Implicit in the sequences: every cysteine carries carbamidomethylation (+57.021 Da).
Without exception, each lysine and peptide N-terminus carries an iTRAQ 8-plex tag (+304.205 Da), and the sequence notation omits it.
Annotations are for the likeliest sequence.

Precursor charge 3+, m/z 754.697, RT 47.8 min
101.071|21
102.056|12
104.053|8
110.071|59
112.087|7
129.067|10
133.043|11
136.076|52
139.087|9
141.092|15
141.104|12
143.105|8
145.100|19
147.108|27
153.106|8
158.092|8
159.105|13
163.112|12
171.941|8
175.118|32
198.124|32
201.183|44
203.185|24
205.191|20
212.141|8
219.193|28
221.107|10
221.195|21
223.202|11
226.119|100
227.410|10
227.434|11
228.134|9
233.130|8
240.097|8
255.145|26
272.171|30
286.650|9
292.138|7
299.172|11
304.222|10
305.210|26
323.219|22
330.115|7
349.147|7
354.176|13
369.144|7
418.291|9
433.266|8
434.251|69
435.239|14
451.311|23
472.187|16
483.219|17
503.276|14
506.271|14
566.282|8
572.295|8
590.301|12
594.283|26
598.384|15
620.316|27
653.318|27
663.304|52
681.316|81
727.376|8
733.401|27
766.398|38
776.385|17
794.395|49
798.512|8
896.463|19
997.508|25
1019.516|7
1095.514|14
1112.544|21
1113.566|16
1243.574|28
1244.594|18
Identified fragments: immonium Q (101.071) | immonium E (102.056) | immonium M (104.053) | immonium R-NH3 (112.087) | immonium C(cam) (133.043) | immonium Y (136.076) | y1-NH3 (158.092) | y1 (175.118) | PQ-CO internal (198.124) | PQ internal (226.119) | LN internal (228.134) | y2-NH3 (255.145) | y2 (272.171) | LNA internal (299.172) | cleaved tag (305.210) | NAY internal (349.147) | b1 (434.251) | y3 (435.239) | PQMD internal (472.187) | y4 (506.271) | a2 (566.282) | b2 (594.283) | y5 (620.316) | a3 (653.318) | b3-H2O (663.304) | b3 (681.316) | y6 (733.401) | b4-H2O (776.385) | b4 (794.395) | y7 (896.463) | y8 (997.508) | b6 (1019.516) | y9-NH3 (1095.514) | y9 (1112.544) | y10 (1243.574)
Matches: {"ECSIPQMDTYLNAYPR": "99%"}
Mods: only the fixed ones
Calculated monoisotopic mass: 2261.0763 Da
Intensity explained: 58%
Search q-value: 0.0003
Protein: Complement factor H (CFH, A0A452FF76)
Location: 566-581
Measured neutral mass: 2261.069 Da
Order not fixed by the main ion series: P5-Q6

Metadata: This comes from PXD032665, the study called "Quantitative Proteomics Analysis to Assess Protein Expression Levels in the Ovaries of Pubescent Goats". The sample was obtained from Capra hircus. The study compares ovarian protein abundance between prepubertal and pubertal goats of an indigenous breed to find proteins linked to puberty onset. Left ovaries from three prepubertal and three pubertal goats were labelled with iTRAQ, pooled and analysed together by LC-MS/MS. Recorded for this sample: strain: Anhui white goat; material: ovary; itraq mix: prepubertal and pubertal ovaries. The peptides come from proteins digested with trypsin. These spectra were measured on Q Exactive HF.